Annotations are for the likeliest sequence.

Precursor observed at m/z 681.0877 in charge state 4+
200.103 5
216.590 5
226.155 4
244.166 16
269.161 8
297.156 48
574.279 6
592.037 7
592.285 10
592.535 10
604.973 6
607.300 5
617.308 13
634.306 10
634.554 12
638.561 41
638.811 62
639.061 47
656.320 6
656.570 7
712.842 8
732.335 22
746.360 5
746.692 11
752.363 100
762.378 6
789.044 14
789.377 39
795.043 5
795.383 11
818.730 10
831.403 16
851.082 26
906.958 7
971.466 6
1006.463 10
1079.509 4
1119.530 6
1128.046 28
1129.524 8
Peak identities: 200.103 (internal AQ); 226.155 (y2-H2O); 244.166 (y2); 297.156 (internal PAQ); 604.973 (y17^3); 617.308 (y6); 638.561 (y24^4); 638.811 (b13^2); 656.320 (y25^4); 656.570 (y25^4 13C); 732.335 (y7); 752.363 (y21^3); 762.378 (b8-H2O); 795.043 (y22^3); 795.383 (y22^3 13C); 818.730 (y23^3); 831.403 (y8); 851.082 (y24^3); 906.958 (y17^2); 971.466 (y18^2); 1079.509 (y20^2); 1119.530 (y21-NH3^2); 1128.046 (y21^2)
Possible peptides:
1. VAPAQPSEEGPGRKDENKVDGMNAPK - 0.90
PTMs: none
Molecular formula: C113H185N35O41S
Bond coverage: 13 of 25
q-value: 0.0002
From protein: Eukaryotic translation initiation factor 4B (EIF4B, P23588)
Protein positions: 512-537
Observed mass: 2720.322 Da

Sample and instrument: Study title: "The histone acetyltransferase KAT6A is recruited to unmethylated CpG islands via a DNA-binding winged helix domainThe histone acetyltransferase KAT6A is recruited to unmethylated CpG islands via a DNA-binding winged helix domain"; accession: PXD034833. Material from Homo sapiens was analysed. Affinity purification–mass spectrometry to identify interaction partners of the histone acetyltransferase KAT6A. FLAG-HA-tagged wild-type KAT6A, a winged helix WH1 KQ-AA DNA-binding mutant and a FLAG-HA-GFP control were stably expressed in HEK293 cells and immunoprecipitated, in biological triplicates. Proteolysis: trypsin. MS2 spectra: HCD, acquired on Q Exactive HF.